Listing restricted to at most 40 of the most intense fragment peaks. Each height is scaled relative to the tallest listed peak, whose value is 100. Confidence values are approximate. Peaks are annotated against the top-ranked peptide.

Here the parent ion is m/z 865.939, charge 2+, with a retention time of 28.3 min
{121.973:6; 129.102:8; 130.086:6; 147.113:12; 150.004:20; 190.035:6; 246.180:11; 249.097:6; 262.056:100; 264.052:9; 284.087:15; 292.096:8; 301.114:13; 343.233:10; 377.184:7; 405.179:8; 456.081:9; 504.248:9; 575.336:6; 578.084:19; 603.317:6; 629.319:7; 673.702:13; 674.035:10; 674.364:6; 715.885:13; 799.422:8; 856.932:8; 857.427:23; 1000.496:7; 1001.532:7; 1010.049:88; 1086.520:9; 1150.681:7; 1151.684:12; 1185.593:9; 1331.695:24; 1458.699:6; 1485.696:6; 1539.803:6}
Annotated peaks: y1 +K 147.113; y2 +V 246.180; y5 +TVE 575.336; y12 1331.695; y13²⁺ +V 715.885; b2 +(+57.02)-QD 301.114; b13 1485.696; y1-H2O 129.102; y1-NH3 130.086; b2-NH3 284.087; prec-H2O²⁺ 856.932; prec-NH3²⁺ 857.427
Peptide: (+57.02)-QDVPSFRPGDTVEVK (confidence 30%) or QD(+57.02)VPSFRPGDTVEVK (confidence 10%)
Positional isomers that this scan does not fully resolve.
Neutral mass: 1729.863 Da

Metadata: Sample details: method: data-dependent acquisition. Digestion of the proteins employed trypsin. Fragmentation used: HCD.